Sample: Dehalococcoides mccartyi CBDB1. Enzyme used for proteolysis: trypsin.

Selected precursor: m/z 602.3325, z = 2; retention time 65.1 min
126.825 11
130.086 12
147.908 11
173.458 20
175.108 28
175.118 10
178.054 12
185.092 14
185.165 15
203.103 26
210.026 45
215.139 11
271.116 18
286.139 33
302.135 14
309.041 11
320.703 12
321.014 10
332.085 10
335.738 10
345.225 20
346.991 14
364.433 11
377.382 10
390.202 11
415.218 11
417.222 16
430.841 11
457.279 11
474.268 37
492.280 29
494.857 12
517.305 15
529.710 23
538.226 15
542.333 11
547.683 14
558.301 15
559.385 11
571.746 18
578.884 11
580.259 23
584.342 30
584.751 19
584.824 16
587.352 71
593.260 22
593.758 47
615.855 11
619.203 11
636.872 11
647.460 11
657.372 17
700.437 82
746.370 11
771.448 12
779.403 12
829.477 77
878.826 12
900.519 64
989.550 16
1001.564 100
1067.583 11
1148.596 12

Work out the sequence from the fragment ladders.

The precursor has m/z 602.3325 and charge 2+, which gives a neutral mass of 1202.650 Da.

y series, C-terminal end first, starting from the mass of water plus a proton (19.018):
y1 175.118: +156.100 = R
y3 345.225: +170.107 = a mass that would fit A + V, or G + L/I
y4 474.268: +129.043 = E
y5 587.352: +113.084 = L/I
y6 700.437: +113.085 = L/I
y7 829.477: +129.040 = E
y8 900.519: +71.042 = A
y9 1001.564: +101.045 = T
The last y ion falls 202.09 short of MH+, which corresponds to a mass that would fit A + M, or T + T

These steps get as far as [202.09]TAELLE[170.107]R, leaving the gaps open. L is written for L/I.

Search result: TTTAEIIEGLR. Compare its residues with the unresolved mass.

- TT: calculated 202.095, observed 202.09
- GL: calculated 170.106, observed 170.107
Whole peptide: calculated 1202.651 Da, measured 1202.650.

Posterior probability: 0.99
Assignments: y9 at 1001.56; y6 at 700.44; y7 at 829.48; y5 at 587.35; y8 at 900.52; y4 at 474.27; b3-H2O at 286.14; y9-H2O²⁺ at 492.28; a2 at 175.11; b2 at 203.10; y3 at 345.23; internal TAE at 302.14; b2-H2O at 185.09; internal TAEI at 415.22; y1 at 175.12